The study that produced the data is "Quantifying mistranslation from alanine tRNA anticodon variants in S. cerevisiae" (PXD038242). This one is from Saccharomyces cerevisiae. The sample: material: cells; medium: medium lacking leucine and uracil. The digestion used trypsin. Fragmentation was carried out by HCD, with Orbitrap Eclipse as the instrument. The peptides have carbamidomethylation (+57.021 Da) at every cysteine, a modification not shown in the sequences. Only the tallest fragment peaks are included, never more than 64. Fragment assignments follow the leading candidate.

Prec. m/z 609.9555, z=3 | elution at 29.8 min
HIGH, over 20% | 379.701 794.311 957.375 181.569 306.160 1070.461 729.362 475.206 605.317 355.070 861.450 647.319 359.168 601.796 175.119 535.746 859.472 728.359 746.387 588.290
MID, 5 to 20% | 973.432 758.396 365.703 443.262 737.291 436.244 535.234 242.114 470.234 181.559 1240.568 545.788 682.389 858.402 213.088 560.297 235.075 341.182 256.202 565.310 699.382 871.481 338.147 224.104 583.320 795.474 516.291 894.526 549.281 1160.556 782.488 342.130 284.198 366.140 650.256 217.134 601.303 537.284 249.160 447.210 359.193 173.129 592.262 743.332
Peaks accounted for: y1 +R 175.119, y2 +M 306.160, y4 +ND 535.234, y5 +D 650.256, y6 +S 737.291, y7 +G 794.311, y8 +Y 957.375, y9 +L 1070.461, y10 +K(+42.01) 1240.568, b3 +HAE 338.147, b4 +H 475.206, b5 +I 588.290, b6 +K(+42.01) 758.396, b6++ 379.701, b7 +L 871.481, b7++ 436.244, b11++ 647.319, b9-H2O++ 537.284, a4 447.210, a5 560.297, int IK(+42.01)-CO 256.202, int IK(+42.01) 284.198
Leading candidate: HAEHIK(+42.01)LYGSDNDMR
Chance of being right: 0.99
Not ruled out: none in contention
Modifications: acetylation on K6 | Chemical formula: C77H118N24O26S | Calculated mass: 1826.8370 Da | Error: +4.2 ppm | Explained intensity: 47% | Protein match: Glutamine synthetase (GLN1, P32288) | Location: 278-292 | Measured neutral mass: 1826.845 Da | Residues the ladder does not order: H1-E3, N12-D13